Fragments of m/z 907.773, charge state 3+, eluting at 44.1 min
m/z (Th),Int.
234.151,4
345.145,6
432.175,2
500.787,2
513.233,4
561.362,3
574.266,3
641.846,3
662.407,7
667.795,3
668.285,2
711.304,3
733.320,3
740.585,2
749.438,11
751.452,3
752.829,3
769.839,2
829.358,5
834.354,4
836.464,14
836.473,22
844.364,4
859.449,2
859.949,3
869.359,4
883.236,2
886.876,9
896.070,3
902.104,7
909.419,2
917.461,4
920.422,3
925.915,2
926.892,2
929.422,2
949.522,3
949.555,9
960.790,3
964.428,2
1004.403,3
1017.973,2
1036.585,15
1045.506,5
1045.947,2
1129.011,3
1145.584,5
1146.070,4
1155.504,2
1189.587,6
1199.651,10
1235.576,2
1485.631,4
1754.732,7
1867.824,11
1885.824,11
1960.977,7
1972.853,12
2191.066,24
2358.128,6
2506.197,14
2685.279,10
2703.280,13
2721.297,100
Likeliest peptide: SQESVTEQDSKDSTYSLSSTLTLSK
Estimated probability: 0.99
Could also be: none
Calculated monoisotopic mass: 2720.2876 Da
Intensity explained: 73%
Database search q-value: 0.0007
Specificity: one end was not made by the enzyme
Stretches of unproven order: S1-Q2, Q8-D9, S10-D12, L21-K25
Peak annotations: 345.15 -> b3, 432.18 -> b4, 513.23 -> b5-H2O, 561.36 -> y5, 641.85 -> y12-H2O 2+, 662.41 -> y6, 667.80 -> b12 2+, 711.30 -> b13 2+, 749.44 -> y7, 752.83 -> b14-H2O 2+, 834.35 -> b15-H2O 2+, 836.47 -> y8, 859.45 -> y16 2+, 859.95 -> y16 2+ iso1, 886.88 -> b16 2+, 902.10 -> precursor-NH3 3+, 949.56 -> y9, 1004.40 -> b9, 1036.59 -> y10, 1045.51 -> y19 2+, 1129.01 -> b21-NH3 2+, 1145.58 -> y21 2+, 1199.65 -> y11, 1235.58 -> b23-H2O 2+, 1754.73 -> b16-H2O, 1867.82 -> b17-H2O, 1885.82 -> b17, 1960.98 -> y18, 1972.85 -> b18, 2191.07 -> y20, 2506.20 -> y23, 2721.30 -> precursor

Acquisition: The proteins had been digested by trypsin. The instrument in this experiment was Q Exactive.